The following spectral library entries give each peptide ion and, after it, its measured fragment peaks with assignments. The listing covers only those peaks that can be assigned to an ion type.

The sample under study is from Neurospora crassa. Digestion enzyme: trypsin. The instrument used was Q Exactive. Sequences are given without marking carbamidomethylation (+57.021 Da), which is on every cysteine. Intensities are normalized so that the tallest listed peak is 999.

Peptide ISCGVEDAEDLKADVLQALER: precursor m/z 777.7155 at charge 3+
101.071   148 = immonium Q
102.055   123 = immonium E
133.043   438 = immonium C(cam)
173.129   395 = a(2)
175.119   530 = y(1)
201.124   386 = b(2)
305.091   294 = int SCG
316.113   260 = int EDA
317.129   345 = int CGV
343.143   252 = b(3)-H2O
417.246   149 = y(3)
488.283   257 = y(4)
571.830   157 = y(10)++
616.341   294 = y(5)
729.424   401 = y(6)
785.922   171 = y(14)++
828.498   436 = y(7)
843.438   135 = y(15)++
907.959   217 = y(16)++
943.521   450 = y(8)
986.004   239 = y(18)++
1014.557   999 = y(9)
1109.540   111 = y(20)++
1142.656   451 = y(10)
1255.741   200 = y(11)
1370.764   120 = y(12)
Certainty: 90%

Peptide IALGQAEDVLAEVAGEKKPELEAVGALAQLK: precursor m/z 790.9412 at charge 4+
101.071   224 = immonium Q
102.055   89 = immonium E
129.066   60 = int AG
129.102   495 = y(1)-H2O
130.086   75 = y(1)-NH3
143.118   69 = int LG-CO
147.113   150 = y(1)
157.133   759 = a(2)
171.112   140 = int LG
185.128   999 = b(2)
186.087   293 = int GQ
200.103   102 = int QA
201.087   177 = int AE
201.123   175 = int EV-CO
215.102   60 = int DV
227.102   62 = int PE
229.117   103 = int EV
242.150   118 = int QL
245.076   54 = int ED
257.124   117 = int GQA
257.196   78 = int KK
260.197   111 = y(2)
298.213   84 = b(3)
299.171   214 = int LGQ
313.188   97 = int LAQ
314.168   94 = int LAE
316.113   185 = int AED
341.217   131 = int VGAL
344.145   79 = int EDV
355.232   69 = b(4)
357.177   62 = int EVAG
370.205   97 = int ALGQ
371.229   52 = y(3)-NH3
388.255   144 = y(3)
413.242   70 = int VLAE
415.182   104 = int AEDV
459.293   168 = y(4)
572.377   106 = y(5)
643.416   67 = y(6)
700.436   482 = y(7)
797.973   58 = y(15)++
799.513   140 = y(8)
870.543   152 = y(9)
891.014   78 = y(17)++
891.512   96 = y(17)++ M+1
897.462   114 = b(9)
926.533   187 = y(18)++
976.065   111 = y(19)++
999.573   83 = y(10)
1040.582   133 = y(20)++
1076.104   228 = y(21)++
1081.579   62 = b(11)
1132.642   182 = y(22)++
1182.167   67 = y(23)++
1210.619   61 = b(12)
1239.680   67 = y(24)++
1338.756   372 = y(13)
Certainty: 99%

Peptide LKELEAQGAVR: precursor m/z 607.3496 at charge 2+
101.071   76 = immonium Q
102.055   57 = immonium E
158.092   81 = y(1)-NH3
175.119   397 = y(1)
225.159   62 = b(2)-NH3
242.186   221 = b(2)
257.161   21 = y(2)-NH3
353.217   82 = b(3)-H2O
371.230   196 = b(3)
402.244   85 = y(4)
513.275   21 = y(5)-NH3
530.303   89 = y(5)
550.807   113 = y(10)++
584.310   20 = y(6)-NH3
601.342   411 = y(6)
712.368   27 = y(7)-H2O
730.384   439 = y(7)
843.467   562 = y(8)
954.497   144 = y(9)-H2O
955.486   84 = y(9)-NH3
972.510   999 = y(9)
1100.594   26 = y(10)
Certainty: 99%

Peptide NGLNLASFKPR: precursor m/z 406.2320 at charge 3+
112.087   28 = immonium R-NH3
120.081   304 = immonium F
143.118   228 = int GL-CO
144.077   137 = a(2)
155.045   41 = b(2)-NH3
157.134   51 = int LA-CO
158.093   27 = y(1)-NH3
159.078   23 = int AS
171.113   121 = int GL
172.072   182 = b(2)
175.119   273 = y(1)
185.128   30 = int LA
200.139   616 = int LN-CO
228.134   317 = int LN
255.145   97 = y(2)-NH3
267.146   28 = b(3)-H2O
272.172   589 = y(2)
274.170   46 = y(4)++
276.170   45 = int FK
285.155   166 = b(3)
299.171   88 = int NLA
317.686   294 = y(5)++
344.199   128 = y(6)-H2O++
353.205   280 = y(6)++
400.268   262 = y(3)
409.748   118 = y(7)++
458.257   189 = y(8)-NH3++
466.767   103 = y(8)++
547.335   270 = y(4)
616.356   28 = y(5)-H2O
634.367   999 = y(5)
687.392   47 = y(6)-H2O
688.380   38 = y(6)-NH3
705.403   984 = y(6)
818.483   125 = y(7)
Certainty: 99%

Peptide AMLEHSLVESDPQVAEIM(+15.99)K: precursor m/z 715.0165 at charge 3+
101.072   255 = immonium Q
102.056   235 = immonium E
104.053   440 = immonium M
110.072   945 = immonium H
129.103   999 = y(1)-H2O
130.087   248 = y(1)-NH3
147.113   480 = y(1)
175.090   183 = a(2)
203.085   150 = b(2)
230.150   145 = y(2)-CH4SO
294.148   275 = y(2)
316.169   380 = b(3)
407.233   143 = y(3)
466.248   251 = y(8)++
543.317   147 = y(5)-CH4SO
589.297   231 = y(5)-H2O
607.317   259 = y(5)
642.386   244 = y(6)-CH4SO
706.383   207 = y(6)
764.372   169 = b(7)-H2O
782.382   213 = b(7)
867.489   141 = y(8)-CH4SO
881.457   245 = b(8)
931.496   145 = y(8)
1212.556   159 = b(11)
Certainty: 99%

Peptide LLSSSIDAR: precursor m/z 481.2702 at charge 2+
112.087   55 = immonium R-NH3
158.092   143 = y(1)-NH3
175.119   617 = y(1)
199.180   940 = a(2)
227.176   205 = b(2)
229.129   61 = y(2)-NH3
246.156   999 = y(2)
316.159   54 = y(6)-NH3++
344.155   43 = y(3)-NH3
361.182   74 = y(3)
474.267   59 = y(4)
561.301   100 = y(5)
648.330   182 = y(6)
717.349   77 = y(7)-H2O
735.363   935 = y(7)
848.446   143 = y(8)
Certainty: 99%